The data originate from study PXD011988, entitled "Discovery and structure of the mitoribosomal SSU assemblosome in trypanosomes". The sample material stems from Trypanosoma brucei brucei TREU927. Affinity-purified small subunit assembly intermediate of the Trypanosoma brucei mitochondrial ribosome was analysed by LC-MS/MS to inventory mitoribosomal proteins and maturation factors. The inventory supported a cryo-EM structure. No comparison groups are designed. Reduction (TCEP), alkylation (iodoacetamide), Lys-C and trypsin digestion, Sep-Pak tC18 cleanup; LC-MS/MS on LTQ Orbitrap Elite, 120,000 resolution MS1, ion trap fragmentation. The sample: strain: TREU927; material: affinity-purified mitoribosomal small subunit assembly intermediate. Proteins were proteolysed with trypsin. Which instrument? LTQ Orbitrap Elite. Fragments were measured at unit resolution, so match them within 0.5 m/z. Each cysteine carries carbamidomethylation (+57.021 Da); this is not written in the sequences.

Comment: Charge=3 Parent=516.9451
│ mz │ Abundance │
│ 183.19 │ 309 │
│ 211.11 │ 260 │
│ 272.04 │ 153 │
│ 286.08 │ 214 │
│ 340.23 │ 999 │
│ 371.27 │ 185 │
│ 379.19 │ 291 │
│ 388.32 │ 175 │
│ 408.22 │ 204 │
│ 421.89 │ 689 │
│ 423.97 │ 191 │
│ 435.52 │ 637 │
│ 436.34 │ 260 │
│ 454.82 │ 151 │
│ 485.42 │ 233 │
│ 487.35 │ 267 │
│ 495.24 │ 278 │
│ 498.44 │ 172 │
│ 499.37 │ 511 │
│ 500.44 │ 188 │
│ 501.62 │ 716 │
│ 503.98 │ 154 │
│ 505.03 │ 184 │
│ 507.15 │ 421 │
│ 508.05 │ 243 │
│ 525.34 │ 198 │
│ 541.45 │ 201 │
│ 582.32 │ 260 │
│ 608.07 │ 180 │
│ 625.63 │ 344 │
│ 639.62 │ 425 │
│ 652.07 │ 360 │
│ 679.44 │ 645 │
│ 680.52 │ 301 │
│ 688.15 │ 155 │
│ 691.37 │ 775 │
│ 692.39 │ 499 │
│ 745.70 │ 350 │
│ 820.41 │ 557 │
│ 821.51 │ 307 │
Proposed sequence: RREEEGLPGGPVPR
Conf.: 99%
Next best: none in contention
PTMs: none
Elemental formula: C65H109N23O21
Precursor error: -2.2 ppm
Intensity explained: 35%
Bonds covered: 8 of 13
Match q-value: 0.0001
Taxon: Trypanosoma brucei
Order not shown by the fragments: R1-E4, E5-G6, P13-R14
Peak annotations:
- 272.04: y(2)
- 286.08: b(4)++
- 340.23: y(7)++
- 371.27: y(3)
- 379.19: b(6)++
- 435.52: b(7)++
- 503.98: b(9)-H2O++
- 525.34: y(5)
- 541.45: b(10)++
- 582.32: y(6)
- 639.62: b(12)++
- 679.44: y(7)
- 680.52: y(7) 13C
- 688.15: b(13)++ or y(13)-H2O++